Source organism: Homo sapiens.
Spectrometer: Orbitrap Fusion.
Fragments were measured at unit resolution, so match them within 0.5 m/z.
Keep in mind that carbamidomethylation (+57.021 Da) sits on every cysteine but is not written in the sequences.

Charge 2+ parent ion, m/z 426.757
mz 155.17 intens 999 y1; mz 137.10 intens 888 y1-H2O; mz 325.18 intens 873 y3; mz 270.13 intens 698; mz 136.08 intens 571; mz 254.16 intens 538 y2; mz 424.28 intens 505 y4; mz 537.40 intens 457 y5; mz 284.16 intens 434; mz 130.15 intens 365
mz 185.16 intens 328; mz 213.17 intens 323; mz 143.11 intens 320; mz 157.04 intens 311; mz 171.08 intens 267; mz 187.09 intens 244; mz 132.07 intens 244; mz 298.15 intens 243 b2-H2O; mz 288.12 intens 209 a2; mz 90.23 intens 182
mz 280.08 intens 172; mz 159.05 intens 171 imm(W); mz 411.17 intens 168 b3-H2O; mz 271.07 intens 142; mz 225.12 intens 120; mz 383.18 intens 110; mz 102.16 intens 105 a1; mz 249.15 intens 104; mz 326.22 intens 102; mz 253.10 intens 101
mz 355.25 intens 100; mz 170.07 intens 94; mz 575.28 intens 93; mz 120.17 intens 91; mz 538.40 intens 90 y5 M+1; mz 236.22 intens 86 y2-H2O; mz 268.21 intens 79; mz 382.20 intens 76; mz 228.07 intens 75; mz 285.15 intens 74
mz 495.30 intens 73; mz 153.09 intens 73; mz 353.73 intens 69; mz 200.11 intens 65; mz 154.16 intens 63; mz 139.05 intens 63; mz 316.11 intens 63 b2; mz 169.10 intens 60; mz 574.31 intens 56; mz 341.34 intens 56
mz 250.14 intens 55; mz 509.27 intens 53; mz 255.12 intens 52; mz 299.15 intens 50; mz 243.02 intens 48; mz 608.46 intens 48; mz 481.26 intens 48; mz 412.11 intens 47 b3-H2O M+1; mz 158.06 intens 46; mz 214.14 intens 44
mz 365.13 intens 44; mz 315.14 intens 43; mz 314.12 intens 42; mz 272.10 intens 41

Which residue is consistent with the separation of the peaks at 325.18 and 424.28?
Gap: 99.10 | Match: valine (V) | Residue mass: 99.07

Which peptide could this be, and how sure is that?
EWLVAVK[+8.0142], 99%

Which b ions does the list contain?
b2.

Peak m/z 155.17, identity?
The ion y1 gives the peak at m/z 155.17; it corresponds to the last residue (K), charge 1+.

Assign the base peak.
What appears at m/z 155.17 is y1, namely the last residue (K), charge 1+.